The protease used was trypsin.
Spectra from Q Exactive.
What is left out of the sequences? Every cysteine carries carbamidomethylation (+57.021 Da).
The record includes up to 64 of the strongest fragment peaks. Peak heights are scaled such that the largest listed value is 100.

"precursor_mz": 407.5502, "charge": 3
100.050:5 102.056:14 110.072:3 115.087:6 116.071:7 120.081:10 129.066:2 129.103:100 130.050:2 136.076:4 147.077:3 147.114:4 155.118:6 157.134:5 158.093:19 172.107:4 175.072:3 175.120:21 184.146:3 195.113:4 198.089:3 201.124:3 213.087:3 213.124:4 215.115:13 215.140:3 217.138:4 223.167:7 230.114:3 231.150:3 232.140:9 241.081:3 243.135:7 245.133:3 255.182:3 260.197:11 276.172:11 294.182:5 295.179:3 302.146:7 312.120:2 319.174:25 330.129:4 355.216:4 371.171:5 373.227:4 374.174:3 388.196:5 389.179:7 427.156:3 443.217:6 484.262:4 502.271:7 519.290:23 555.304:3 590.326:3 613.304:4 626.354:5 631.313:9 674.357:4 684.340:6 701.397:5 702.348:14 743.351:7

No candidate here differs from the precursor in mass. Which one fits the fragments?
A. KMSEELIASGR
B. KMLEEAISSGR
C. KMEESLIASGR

Answer: B
Ion types: b and y; matched: 3 for A, 9 for B and 4 for C.

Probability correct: 99%
Fragment matches:
175.12 → y1
232.14 → y2
319.17 → y3
519.29 → y5
590.33 → y6
373.23 → b3
502.27 → b4
631.31 → b5
702.35 → b6
158.09 → y1-17
215.12 → y2-17
302.15 → y3-17
388.20 → y4-18
389.18 → y4-17
355.22 → b3-18
484.26 → b4-18
613.30 → b5-18
684.34 → b6-18
674.36 → a6
312.12 → internal-EEA-18
330.13 → internal-EEA
374.17 → internal-MLE
443.22 → internal-LEEA
102.06 → E immonium